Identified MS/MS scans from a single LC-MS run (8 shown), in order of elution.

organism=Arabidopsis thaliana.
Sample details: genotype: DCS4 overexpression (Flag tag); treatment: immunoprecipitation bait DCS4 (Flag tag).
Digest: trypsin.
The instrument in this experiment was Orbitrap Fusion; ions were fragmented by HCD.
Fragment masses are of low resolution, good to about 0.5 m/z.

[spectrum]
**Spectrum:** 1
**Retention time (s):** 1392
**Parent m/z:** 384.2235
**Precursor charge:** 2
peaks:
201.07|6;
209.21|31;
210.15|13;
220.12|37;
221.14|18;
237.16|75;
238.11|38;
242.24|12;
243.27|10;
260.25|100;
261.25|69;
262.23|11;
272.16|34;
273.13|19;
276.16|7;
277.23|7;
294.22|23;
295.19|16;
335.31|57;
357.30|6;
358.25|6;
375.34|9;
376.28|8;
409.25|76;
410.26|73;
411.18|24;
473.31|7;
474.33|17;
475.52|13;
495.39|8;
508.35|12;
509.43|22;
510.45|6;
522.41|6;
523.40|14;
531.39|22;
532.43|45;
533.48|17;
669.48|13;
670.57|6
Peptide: VHGVDLK (90%)
Modified residues: none
Formula: C34H58N10O10
Share of listed intensity explained: 32%
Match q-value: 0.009
Order not fixed by the main ion series: V1-H2, V4-D5, L6-K7
Peaks accounted for: y2 (260.25), y4 (474.33), y5 (531.39), b2 (237.16), b3 (294.22), b5 (508.35), y2-H2O (242.24), y3-H2O (357.30), y3-NH3 (358.25), b3-H2O (276.16), b3-NH3 (277.23), a2 (209.21)

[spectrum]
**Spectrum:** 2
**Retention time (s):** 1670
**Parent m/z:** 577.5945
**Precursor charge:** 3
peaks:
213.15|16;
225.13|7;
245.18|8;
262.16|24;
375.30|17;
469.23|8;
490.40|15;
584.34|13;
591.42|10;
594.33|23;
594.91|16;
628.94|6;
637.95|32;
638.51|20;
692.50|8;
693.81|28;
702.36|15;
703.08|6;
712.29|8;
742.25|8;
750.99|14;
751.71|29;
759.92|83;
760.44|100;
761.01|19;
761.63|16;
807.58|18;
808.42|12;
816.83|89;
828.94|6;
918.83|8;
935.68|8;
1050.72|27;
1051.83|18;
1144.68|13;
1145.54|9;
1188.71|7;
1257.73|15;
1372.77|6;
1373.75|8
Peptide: VIDESHDQDTTDLDK (99%)
Modified residues: none
Formula: C70H111N19O32
Share of listed intensity explained: 54%
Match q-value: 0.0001
Order not fixed by the main ion series: Q8-D9, D14-K15
Peaks accounted for: y2 (262.16), y3 (375.30), y4 (490.40), y5 (591.42), y6 (692.50), y8 (935.68), y9 (1050.72), y10(2+) (594.33), y11(2+) (637.95), y12(2+) (702.36), y13(2+) (759.92), y14(2+) (816.83), b2 (213.15), y2-NH3 (245.18), y11-H2O(2+) (628.94), y13-H2O(2+) (750.99), y7 or y14-H2O(2+) (807.58), y9 13C (1051.83)

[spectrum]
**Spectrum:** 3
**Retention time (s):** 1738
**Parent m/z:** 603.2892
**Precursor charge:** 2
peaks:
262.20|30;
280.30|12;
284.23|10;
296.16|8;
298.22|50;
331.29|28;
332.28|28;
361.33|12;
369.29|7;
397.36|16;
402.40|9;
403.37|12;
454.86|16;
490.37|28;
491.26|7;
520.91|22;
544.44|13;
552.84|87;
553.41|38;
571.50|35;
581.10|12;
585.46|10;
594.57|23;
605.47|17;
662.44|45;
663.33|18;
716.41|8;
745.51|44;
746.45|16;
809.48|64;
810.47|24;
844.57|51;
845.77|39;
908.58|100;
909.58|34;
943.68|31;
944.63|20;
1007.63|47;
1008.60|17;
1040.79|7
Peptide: TPVVM(+15.99)GDEVDK (99%)
Modified residues: oxidation on M5
Formula: C50H84N12O20S
Share of listed intensity explained: 62%
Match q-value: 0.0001
Order not fixed by the main ion series: D10-K11
Peaks accounted for: y2 (262.20), y3 (361.33), y4 (490.37), y5 (605.47), y6 (662.44), y7 (809.48), y8 (908.58), y8(2+) (454.86), y9 (1007.63), y10(2+) (552.84), b3 (298.22), b4 (397.36), b5 (544.44), b7 (716.41), b3-H2O (280.30), a4 (369.29), prec-H2O(2+) (594.57), y4 13C (491.26), y6 13C (663.33), y7 13C (810.47), y8 13C (909.58), y9 13C (1008.60)

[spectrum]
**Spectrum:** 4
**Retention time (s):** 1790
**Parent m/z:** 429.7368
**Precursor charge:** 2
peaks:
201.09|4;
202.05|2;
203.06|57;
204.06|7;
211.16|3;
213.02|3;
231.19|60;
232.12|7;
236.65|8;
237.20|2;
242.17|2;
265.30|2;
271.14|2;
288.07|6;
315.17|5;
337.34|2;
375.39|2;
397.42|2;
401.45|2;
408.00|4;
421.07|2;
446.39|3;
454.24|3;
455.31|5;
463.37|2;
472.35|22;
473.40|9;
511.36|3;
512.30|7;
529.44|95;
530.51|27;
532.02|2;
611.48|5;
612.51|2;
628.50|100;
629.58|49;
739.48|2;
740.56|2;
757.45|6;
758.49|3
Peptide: TEVGPSLR (99%)
Modified residues: none
Formula: C36H63N11O13
Share of listed intensity explained: 88%
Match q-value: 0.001
Order not fixed by the main ion series: S6-R8
Peaks accounted for: y3 (375.39), y4 (472.35), y4(2+) (236.65), y5 (529.44), y5(2+) (265.30), y6 (628.50), y7 (757.45), b2 (231.19), y4-H2O (454.24), y4-NH3 (455.31), y5-H2O (511.36), y5-NH3 (512.30), y6-NH3 (611.48), y7-H2O (739.48), a2 (203.06), y4 13C (473.40), y5 13C (530.51), y6-NH3 13C (612.51), y6 13C (629.58), y7 13C (758.49)

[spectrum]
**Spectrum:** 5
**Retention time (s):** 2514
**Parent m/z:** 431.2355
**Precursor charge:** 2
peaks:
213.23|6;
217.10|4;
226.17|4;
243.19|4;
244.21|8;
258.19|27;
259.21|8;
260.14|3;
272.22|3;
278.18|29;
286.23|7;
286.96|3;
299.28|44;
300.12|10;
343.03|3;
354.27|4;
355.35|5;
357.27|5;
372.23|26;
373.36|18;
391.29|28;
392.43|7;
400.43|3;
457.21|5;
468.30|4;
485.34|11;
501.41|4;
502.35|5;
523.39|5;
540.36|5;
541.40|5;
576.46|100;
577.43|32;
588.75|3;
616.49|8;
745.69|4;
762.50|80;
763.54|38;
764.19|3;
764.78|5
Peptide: VWGQLMK (95%)
Modified residues: none
Formula: C40H64N10O9S
Share of listed intensity explained: 61%
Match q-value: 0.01
Order not fixed by the main ion series: G3-Q4, M6-K7
Peaks accounted for: y2 (278.18), y3 (391.29), y5 (576.46), y6 (762.50), b2 (286.23), y4-NH3 (502.35), a2 (258.19), y3 13C (392.43), y5 13C (577.43), y6 13C (763.54)

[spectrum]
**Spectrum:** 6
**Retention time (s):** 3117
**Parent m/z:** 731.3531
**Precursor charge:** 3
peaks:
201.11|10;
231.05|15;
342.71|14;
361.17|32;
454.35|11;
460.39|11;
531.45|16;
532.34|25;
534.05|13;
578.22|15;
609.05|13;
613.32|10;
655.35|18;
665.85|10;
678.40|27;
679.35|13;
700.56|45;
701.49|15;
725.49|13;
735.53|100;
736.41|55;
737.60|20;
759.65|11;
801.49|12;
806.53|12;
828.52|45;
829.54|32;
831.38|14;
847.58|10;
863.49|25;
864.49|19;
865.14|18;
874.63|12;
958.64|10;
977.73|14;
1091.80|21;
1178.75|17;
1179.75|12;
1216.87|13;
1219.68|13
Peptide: IRGNSGDQWSDLQGFAVADR (99%)
Modified residues: none
Formula: C93H142N30O32
Share of listed intensity explained: 63%
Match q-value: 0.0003
Order not fixed by the main ion series: I1-D7, A18-R20
Peaks accounted for: y3 (361.17), y4 (460.39), y4(2+) (231.05), y5 (531.45), y6 (678.40), y7 (735.53), y8 (863.49), y10 (1091.80), y11 (1178.75), b7 (700.56), b8 (828.52), b11 (1216.87), b11(2+) (609.05), b15(2+) (831.38), y9-H2O (958.64), prec-H2O(3+) (725.49), y6 13C (679.35), b7 13C (701.49), y7 13C (736.41), y11 13C (1179.75)

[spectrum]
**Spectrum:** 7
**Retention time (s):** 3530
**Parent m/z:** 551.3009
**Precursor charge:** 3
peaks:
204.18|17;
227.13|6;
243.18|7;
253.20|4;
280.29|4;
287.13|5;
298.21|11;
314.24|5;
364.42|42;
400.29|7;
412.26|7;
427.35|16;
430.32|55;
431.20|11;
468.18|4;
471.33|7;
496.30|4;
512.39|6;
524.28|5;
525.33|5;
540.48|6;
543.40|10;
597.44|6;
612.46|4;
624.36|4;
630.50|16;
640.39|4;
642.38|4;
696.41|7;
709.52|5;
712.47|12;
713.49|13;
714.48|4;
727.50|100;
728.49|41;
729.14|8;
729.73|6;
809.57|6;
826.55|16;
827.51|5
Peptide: LAIELGDNVPSLPEGK (99%)
Modified residues: none
Formula: C73H122N18O25
Share of listed intensity explained: 74%
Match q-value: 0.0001
Order not fixed by the main ion series: L1-I3, N8-V9, P13-E14, G15-K16
Peaks accounted for: y2 (204.18), y4 (430.32), y5 (543.40), y6 (630.50), y7 (727.50), y7(2+) (364.42), b3 (298.21), b4 (427.35), b5 (540.48), b6 (597.44), b7 (712.47), y4-H2O (412.26), y7-H2O (709.52), b3-H2O (280.29), y8 or b8 (826.55), y4 13C (431.20), y7 13C (728.49)

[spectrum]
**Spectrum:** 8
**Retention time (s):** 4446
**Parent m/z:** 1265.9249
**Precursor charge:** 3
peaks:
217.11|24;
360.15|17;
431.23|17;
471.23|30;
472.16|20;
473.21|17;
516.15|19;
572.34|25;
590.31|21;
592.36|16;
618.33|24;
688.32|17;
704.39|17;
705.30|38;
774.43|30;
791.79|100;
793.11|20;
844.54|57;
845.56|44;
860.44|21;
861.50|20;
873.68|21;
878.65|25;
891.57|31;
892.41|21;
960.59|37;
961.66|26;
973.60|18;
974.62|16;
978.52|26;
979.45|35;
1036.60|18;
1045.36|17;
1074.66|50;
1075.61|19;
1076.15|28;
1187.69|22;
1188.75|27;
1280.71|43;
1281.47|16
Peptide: TEESSAASDPVYPPFEFSSVSPPSIITEGSQGGPWR (90%)
Modified residues: none
Formula: C169H247N41O59
Share of listed intensity explained: 34%
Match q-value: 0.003
Order not fixed by the main ion series: T1-E3, S4-D9, P10-E16, F17-S21, P22-I25, G29-Q31, G32-R36
Peaks accounted for: y5 (572.34), y8 (844.54), y9 (973.60), y10 (1074.66), y11 (1187.69), y15(2+) (791.79), y20(2+) (1045.36), b3 (360.15), b9 (878.65), b9-H2O (860.44), y10 13C (1075.61)